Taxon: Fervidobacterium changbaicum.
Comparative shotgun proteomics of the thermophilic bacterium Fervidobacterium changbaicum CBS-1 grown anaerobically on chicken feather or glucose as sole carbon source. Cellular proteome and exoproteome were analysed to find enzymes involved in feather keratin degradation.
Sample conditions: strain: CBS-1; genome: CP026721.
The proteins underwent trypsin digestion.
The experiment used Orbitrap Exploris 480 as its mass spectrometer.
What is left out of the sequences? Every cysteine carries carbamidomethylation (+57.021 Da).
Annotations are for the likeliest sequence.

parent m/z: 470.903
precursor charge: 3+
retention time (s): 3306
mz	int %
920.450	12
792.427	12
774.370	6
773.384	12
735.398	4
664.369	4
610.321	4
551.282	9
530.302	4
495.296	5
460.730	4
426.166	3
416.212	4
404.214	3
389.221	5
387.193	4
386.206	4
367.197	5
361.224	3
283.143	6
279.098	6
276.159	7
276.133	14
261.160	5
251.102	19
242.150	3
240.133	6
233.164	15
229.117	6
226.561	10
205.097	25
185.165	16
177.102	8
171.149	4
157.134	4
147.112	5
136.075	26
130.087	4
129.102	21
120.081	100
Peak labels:
y1 147.11
y3 367.20
y4 495.30
y5 610.32
y6 773.38
y6^2 387.19
y7 920.45
y7^2 460.73
y1-H2O 129.10
y1-NH3 130.09
a2 185.17
LD internal 229.12
DY-CO internal 251.10
DY internal 279.10
DYF internal 426.17
imm. F 120.08
imm. Y 136.08
Rank 1: VLDYFYDKGYK
Chance of being right: 99%
Modifications: none; Share of listed intensity explained: 61%; Bonds covered: 6 of 10; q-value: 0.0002; Precursor neutral mass: 1409.687 Da; Order taken from the database: V1-Y4, G9-Y10
Apparently also in the isolation window: FGALFQKE, charge 2, m/z 470.25; its peaks: b2 205.10, b3 276.13, b4 389.22, y3 404.21, y4 551.28, y5 664.37, y6 735.40, y7 792.43